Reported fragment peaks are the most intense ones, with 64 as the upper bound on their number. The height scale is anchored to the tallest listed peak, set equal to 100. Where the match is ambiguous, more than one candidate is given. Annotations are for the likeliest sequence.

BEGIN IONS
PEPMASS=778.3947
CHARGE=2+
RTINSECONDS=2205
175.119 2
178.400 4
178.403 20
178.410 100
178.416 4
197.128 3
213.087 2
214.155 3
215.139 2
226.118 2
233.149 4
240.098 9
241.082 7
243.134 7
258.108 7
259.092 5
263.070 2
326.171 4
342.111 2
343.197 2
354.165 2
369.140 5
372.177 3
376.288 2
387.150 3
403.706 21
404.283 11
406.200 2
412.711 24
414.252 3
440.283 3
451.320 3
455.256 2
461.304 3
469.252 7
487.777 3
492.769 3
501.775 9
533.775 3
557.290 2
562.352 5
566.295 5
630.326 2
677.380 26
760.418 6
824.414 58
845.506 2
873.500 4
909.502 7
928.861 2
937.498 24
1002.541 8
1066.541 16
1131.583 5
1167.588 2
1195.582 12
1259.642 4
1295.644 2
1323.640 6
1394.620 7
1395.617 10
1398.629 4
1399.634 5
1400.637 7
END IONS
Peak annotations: y2 233.149, b1 404.283, b2 461.304, b3 562.352, b4 677.380, b5 824.414, b6 937.498, b7 1066.541, b8 1195.582, b9 1323.640, y2-H2O 215.139, y3-H2O 343.197, b5-CH4SO 760.418, b6-CH4SO 873.500, b7-CH4SO 1002.541, b8-CH4SO 1131.583, b9-CH4SO 1259.642, a1 376.288, a6 909.502, a8 1167.588, a9 1295.644, LEE-H2O internal 354.165, EEQ-H2O internal 369.140, LEE internal 372.177, EEQ internal 387.150
Call: (tmtpro)-VGTDM(ox)LEEQIT
Estimated confidence: firm, 99%
PTMs: a TMTpro tag on the N-terminus and oxidation on M5
Monoisotopic mass: 1554.7772 Da
Mass error: -1.5 ppm
Intensity explained: 42%
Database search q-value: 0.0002
Taxon: Homo sapiens
Cleavage: one end was not made by the enzyme
Residues the ladder does not order: I10-T11

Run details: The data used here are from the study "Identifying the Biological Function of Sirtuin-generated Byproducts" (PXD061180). Organism: Homo sapiens. Sample conditions: strain: HCT116; material: cell lysate; extract: soluble fraction after 48-58 °C heat gradient; multiplexed treatments: water control, O-acetyl-ADP-ribose, ADP-ribose, nicotinamide, NAD, AMP (1 mM each). Proteins were proteolysed with trypsin. Instrument: Orbitrap Fusion Lumos; fragmentation: HCD.